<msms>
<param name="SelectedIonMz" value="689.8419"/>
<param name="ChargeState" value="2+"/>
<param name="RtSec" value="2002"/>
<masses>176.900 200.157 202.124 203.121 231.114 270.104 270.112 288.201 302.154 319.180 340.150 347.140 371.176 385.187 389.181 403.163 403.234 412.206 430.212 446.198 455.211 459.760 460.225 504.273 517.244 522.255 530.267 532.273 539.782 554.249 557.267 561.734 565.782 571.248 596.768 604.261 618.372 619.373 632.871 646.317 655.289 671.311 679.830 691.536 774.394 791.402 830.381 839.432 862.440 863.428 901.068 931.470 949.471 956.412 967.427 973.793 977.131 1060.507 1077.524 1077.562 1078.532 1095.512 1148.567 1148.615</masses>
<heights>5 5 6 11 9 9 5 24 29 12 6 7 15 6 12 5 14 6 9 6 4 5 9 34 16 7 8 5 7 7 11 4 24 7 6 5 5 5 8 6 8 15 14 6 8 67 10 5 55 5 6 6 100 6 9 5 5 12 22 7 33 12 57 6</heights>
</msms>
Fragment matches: 288.201 y2 +LR, 403.234 y3 +D, 504.273 y4 +T, 791.402 y6 +TW, 862.440 y7 +A, 949.471 y8 +S, 1077.524 y9 +Q, 1148.567 y10 +A, 231.114 b2 +MV, 302.154 b3 +A, 430.212 b4 +Q, 517.244 b5 +S, 774.394 y6-NH3, 931.470 y8-H2O, 1060.507 y9-NH3, 530.267 y9-H2O++, 565.782 y10-H2O++, 412.206 b4-H2O, 571.248 b6-NH3, 671.311 b7-H2O, 203.121 a2, 389.181 internal TWT, 403.163 internal WTD
Top candidate: MVAQSATWTDLR
Reliability: confident
Molecular formula: C59H95N17O19S; Calculated mass: 1377.6711 Da; Mass error: -1.3 ppm; Explained intensity: 64%; Bonds covered: 8 of 11; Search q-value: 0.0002; Protein match: TonB-dependent receptor (CCNA_03227, A0A0H3CB54); Peptide ends: one end was not made by the enzyme

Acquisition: The sample was prepared from Caulobacter vibrioides NA1000. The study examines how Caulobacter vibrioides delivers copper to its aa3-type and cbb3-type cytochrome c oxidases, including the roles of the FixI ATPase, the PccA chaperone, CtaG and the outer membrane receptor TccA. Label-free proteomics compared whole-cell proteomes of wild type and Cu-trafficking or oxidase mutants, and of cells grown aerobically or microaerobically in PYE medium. Conditions of this sample: strain: NA1000; material: whole cells. Digested with trypsin. The data come from timsTOF Pro.